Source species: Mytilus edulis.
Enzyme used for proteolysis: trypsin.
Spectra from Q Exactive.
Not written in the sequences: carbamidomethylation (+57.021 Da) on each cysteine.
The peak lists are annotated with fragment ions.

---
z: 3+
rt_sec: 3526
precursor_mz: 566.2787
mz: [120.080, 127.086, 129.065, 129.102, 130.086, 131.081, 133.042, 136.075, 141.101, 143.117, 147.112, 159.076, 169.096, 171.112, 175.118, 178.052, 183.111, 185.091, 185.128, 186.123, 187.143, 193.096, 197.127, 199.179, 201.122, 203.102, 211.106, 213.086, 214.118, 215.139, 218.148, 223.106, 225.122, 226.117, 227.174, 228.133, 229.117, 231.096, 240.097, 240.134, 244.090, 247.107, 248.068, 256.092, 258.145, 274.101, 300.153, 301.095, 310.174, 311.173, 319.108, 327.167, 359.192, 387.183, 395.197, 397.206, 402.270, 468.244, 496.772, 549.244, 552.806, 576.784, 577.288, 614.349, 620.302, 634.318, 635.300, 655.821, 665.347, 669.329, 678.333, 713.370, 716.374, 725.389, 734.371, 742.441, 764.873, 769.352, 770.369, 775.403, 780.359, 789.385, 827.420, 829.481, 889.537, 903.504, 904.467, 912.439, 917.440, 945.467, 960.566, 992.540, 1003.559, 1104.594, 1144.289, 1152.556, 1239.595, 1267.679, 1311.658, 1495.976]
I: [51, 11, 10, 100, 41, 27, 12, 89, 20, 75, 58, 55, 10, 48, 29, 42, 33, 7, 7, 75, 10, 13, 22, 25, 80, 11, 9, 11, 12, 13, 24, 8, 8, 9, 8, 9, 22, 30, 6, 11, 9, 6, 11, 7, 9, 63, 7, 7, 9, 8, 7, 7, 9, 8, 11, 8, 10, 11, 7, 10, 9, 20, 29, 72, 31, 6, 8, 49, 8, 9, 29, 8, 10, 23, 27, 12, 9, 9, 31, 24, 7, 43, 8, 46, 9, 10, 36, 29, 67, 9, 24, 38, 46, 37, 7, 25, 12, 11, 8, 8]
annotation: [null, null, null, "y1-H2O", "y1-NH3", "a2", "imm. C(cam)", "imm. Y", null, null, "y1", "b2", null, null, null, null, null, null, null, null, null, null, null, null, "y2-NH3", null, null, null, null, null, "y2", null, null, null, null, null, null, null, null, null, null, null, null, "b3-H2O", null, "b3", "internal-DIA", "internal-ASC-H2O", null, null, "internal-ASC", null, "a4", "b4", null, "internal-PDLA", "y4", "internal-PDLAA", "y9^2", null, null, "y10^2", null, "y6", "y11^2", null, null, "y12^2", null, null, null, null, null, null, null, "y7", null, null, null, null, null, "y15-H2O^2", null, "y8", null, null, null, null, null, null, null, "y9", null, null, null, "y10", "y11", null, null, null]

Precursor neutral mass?
1695.814 Da, found by subtracting 1.00728 from the m/z and multiplying the difference by 3.

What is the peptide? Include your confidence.
TGDIASCYSKPDLAAK
Conf.: high